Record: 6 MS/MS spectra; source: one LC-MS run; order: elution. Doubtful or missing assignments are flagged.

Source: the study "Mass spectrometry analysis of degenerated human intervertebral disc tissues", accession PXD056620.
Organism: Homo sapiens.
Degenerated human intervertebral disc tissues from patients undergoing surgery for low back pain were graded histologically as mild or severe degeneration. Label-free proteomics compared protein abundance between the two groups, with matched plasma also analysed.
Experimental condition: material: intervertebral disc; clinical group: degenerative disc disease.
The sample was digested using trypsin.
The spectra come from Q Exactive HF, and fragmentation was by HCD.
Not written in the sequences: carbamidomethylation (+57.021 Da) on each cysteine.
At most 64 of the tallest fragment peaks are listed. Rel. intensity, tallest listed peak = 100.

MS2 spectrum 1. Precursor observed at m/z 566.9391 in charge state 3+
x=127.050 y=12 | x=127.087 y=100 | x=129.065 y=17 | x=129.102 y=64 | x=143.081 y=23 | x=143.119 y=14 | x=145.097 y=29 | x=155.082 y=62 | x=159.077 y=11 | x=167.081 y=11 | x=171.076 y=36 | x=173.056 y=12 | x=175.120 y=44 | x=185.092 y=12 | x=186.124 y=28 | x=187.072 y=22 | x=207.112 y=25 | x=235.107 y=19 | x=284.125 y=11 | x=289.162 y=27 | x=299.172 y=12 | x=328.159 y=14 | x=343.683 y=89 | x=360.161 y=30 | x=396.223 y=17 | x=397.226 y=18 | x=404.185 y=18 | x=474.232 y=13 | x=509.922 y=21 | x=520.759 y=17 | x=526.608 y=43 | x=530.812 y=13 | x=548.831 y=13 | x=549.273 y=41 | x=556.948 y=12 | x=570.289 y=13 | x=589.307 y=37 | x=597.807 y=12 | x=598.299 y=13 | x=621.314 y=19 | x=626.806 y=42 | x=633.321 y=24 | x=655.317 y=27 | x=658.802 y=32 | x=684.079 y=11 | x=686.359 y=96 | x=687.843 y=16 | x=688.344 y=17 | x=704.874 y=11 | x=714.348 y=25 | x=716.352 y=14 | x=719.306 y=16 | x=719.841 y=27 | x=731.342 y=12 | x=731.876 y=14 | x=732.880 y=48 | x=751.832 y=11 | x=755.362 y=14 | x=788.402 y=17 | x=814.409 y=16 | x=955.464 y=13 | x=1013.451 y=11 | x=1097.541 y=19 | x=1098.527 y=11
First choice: no confident match

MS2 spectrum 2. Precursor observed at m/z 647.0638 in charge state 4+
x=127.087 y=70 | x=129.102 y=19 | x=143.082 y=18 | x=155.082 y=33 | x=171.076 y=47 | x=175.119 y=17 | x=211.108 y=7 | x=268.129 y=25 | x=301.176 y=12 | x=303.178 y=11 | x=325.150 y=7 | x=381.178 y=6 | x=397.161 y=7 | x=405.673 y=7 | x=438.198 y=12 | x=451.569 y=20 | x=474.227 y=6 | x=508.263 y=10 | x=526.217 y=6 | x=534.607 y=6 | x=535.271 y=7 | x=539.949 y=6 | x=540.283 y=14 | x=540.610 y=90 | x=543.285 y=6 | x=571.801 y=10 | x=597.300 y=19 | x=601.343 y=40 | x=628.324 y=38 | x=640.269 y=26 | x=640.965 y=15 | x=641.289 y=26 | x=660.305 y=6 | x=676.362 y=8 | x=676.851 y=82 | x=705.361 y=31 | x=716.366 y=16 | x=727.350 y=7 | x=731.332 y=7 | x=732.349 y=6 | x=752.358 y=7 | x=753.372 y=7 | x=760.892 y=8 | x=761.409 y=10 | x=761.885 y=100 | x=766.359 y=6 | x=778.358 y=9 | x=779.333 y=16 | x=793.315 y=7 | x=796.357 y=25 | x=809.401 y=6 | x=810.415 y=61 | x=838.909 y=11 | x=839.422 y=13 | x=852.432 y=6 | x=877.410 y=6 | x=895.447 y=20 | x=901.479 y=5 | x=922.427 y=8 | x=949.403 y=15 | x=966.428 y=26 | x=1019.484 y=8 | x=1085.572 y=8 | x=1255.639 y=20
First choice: VGPP[Oxidation]GSNGNP[Oxidation]GPP[Oxidation]GPP[Oxidation]GPSGKDGP[Oxidation]KGAR, probability 0.70 / other, probability 0.30
Fragment ions:
* 175.119 = y1
* 303.178 = y3
* 601.343 = y6
* 301.176 = y6²⁺
* 716.366 = y7
* 901.479 = y9
* 1085.572 = y11
* 543.285 = y11²⁺
* 571.801 = y12²⁺
* 1255.639 = y13
* 628.324 = y13²⁺
* 676.851 = y14²⁺
* 451.569 = y14³⁺
* 705.361 = y15²⁺
* 761.885 = y16²⁺
* 508.263 = y16³⁺
* 810.415 = y17²⁺
* 540.610 = y17³⁺
* 895.447 = y19²⁺
* 597.300 = y19³⁺
* 796.357 = b9
* 966.428 = b11
* 753.372 = y16-NH3²⁺
* 779.333 = b9-NH3
* 949.403 = b11-NH3
* 129.102 = a2
* 127.087 = int. GP-CO
* 143.082 = int. P[Oxidation]G-CO
* 155.082 = int. GP
* 171.076 = int. P[Oxidation]G
* 211.108 = int. PP[Oxidation]
* 268.129 = int. GPP[Oxidation]
* 325.150 = int. GPP[Oxidation]G
* 381.178 = int. P[Oxidation]GPP[Oxidation]
* 438.198 = int. P[Oxidation]GPP[Oxidation]G

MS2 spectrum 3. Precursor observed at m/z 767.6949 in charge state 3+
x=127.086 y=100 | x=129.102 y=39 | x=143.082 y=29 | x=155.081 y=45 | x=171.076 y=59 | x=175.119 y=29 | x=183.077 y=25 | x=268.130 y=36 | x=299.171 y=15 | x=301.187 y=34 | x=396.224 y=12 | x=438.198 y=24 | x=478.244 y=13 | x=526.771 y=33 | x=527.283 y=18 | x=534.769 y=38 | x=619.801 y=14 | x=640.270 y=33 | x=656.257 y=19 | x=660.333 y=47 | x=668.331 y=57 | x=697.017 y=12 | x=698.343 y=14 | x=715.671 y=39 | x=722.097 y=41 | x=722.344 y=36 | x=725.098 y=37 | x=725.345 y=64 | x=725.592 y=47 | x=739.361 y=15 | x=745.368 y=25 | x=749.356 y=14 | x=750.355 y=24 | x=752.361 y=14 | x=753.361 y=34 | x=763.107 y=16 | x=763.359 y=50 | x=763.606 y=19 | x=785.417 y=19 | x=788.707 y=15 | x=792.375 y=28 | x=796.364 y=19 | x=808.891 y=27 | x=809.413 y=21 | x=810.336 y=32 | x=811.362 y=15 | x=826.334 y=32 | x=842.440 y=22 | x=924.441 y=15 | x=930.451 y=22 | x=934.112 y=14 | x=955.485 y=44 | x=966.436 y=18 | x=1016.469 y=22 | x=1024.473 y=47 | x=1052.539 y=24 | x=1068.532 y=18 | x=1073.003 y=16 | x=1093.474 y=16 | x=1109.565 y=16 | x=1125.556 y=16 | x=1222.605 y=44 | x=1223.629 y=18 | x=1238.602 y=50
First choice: VGPP[Oxidation]GSNGNP[Oxidation]GPP[Oxidation]GP[Oxidation]P[Oxidation]GPSGKDGPK, probability 0.35 / other, probability 0.65
Fragment ions:
* 301.187 = y3
* 785.417 = y8
* 842.440 = y9
* 955.485 = y10
* 478.244 = y10²⁺
* 1068.532 = y11
* 534.769 = y11²⁺
* 1125.556 = y12
* 1238.602 = y13
* 619.801 = y13²⁺
* 668.331 = y14²⁺
* 753.361 = y16²⁺
* 1024.473 = y22²⁺
* 1073.003 = y23²⁺
* 715.671 = y23³⁺
* 796.364 = b9
* 966.436 = b11
* 527.283 = y5-NH3
* 129.102 = a2
* 268.130 = int. GPP[Oxidation]
* 438.198 = int. P[Oxidation]GPP[Oxidation]G

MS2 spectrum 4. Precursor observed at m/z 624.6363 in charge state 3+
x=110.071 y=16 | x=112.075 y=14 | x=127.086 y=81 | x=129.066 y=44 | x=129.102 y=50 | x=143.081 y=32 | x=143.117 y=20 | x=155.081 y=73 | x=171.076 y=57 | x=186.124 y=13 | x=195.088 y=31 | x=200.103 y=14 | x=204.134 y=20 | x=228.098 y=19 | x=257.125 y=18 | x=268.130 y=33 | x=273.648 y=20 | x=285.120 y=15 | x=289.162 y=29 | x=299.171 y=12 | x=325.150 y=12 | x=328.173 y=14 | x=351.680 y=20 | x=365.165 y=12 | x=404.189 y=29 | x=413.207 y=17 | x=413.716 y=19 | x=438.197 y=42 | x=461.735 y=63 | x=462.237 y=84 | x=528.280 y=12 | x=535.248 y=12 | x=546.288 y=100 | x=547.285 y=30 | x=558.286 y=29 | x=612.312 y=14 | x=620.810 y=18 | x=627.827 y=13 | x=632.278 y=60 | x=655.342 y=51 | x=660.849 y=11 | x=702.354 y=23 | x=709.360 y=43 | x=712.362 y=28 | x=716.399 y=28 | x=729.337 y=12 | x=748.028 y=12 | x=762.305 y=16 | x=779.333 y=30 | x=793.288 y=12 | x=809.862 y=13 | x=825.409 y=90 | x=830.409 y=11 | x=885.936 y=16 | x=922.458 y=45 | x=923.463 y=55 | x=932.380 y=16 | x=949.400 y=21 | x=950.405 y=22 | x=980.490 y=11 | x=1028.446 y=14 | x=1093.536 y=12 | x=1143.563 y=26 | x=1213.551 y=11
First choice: VGPP[Oxidation]GSNGNPGPP[Oxidation]GPP[Oxidation]GPSGK, probability 0.25 / VGPPGSNGNP[Oxidation]GPP[Oxidation]GPP[Oxidation]GPSGK, probability 0.10 / other, probability 0.65
Positional isomers that this scan does not fully resolve.
Fragment ions (best match):
* 204.134 = y2
* 558.286 = y6
* 655.342 = y7
* 328.173 = y7²⁺
* 712.362 = y8
* 825.409 = y9
* 413.207 = y9²⁺
* 922.458 = y10
* 461.735 = y10²⁺
* 186.124 = y2-H2O
* 779.333 = b9-NH3
* 129.102 = a2
* 268.130 = int. GPP[Oxidation]
* 325.150 = int. GPP[Oxidation]G
* 438.197 = int. P[Oxidation]GPP[Oxidation]G
* 535.248 = int. PP[Oxidation]GPP[Oxidation]G

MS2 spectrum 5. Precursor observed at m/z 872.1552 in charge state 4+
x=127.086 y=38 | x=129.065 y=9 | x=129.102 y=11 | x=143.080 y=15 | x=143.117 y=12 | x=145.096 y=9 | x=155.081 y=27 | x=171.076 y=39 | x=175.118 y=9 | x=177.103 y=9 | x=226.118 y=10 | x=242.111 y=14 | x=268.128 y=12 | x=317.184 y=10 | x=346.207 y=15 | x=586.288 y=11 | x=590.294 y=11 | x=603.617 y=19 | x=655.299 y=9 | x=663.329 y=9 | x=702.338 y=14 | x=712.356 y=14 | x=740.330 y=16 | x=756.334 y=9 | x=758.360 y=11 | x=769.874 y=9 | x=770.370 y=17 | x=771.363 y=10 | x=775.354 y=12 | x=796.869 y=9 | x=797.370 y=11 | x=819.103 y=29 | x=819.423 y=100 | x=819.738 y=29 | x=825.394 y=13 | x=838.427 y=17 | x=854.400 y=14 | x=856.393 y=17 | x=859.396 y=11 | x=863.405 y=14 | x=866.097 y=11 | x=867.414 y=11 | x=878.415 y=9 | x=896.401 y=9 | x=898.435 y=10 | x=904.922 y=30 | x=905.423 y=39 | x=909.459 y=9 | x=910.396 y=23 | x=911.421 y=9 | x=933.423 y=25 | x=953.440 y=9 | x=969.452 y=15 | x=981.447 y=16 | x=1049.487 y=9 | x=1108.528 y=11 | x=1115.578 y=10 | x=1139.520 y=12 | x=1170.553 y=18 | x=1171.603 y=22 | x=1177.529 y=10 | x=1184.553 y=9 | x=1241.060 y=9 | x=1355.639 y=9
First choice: GAPGDRGEP[Oxidation]GPP[Oxidation]GPAGFAGPP[Oxidation]GADGQP[Oxidation]GAKGEPGDAGAK, probability 0.20 / GAPGDRGEP[Oxidation]GPP[Oxidation]GPAGFAGPP[Oxidation]GADGQPGAKGEP[Oxidation]GDAGAK, probability 0.15 / other, probability 0.65
Positional isomers that this scan does not fully resolve.
Fragment ions (best match):
* 346.207 = y4
* 1170.553 = y13
* 1355.639 = y15
* 771.363 = y17²⁺
* 856.393 = y19²⁺
* 904.922 = y20²⁺
* 603.617 = y20³⁺
* 933.423 = y21²⁺
* 770.370 = y26³⁺
* 859.396 = y29³⁺
* 878.415 = y30³⁺
* 129.065 = b2
* 226.118 = b3
* 740.330 = b8
* 910.396 = b10
* 1177.529 = b13
* 775.354 = b17²⁺
* 129.102 = y1-H2O
* 896.401 = y20-NH3²⁺
* 242.111 = int. P[Oxidation]GA
* 268.128 = int. P[Oxidation]GP
* 905.423 = y20²⁺ 13C

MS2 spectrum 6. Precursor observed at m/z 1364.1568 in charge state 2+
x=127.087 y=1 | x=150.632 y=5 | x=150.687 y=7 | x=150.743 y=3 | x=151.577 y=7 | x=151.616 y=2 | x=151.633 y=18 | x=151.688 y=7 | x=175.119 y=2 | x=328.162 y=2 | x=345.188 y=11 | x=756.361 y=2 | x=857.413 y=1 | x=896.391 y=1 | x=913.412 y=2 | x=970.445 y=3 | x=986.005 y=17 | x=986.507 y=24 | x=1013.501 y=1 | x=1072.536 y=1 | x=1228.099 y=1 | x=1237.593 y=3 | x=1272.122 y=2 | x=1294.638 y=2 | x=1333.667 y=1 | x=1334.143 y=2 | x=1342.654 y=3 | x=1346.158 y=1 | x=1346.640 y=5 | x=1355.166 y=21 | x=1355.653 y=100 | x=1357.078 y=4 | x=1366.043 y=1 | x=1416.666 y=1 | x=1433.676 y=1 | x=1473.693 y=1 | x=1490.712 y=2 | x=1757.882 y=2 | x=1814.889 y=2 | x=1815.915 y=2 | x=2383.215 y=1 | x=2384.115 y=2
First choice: QGAP[Oxidation]GASGDRGPP[Oxidation]GPVGPP[Oxidation]GLTGPAGEP[Oxidation]GR, probability 0.30 / other, probability 0.70
Fragment ions:
* 175.119 = y1
* 345.188 = y3
* 756.361 = y8
* 857.413 = y9
* 1294.638 = y14
* 1757.882 = y19
* 1814.889 = y20
* 986.005 = y21²⁺
* 913.412 = b10
* 970.445 = b11
* 1433.676 = b16
* 1490.712 = b17
* 328.162 = y3-NH3
* 896.391 = b10-NH3
* 1416.666 = b16-NH3
* 1355.166 = p-H2O²⁺
* 1355.653 = p-NH3²⁺
* 986.507 = y21²⁺ 13C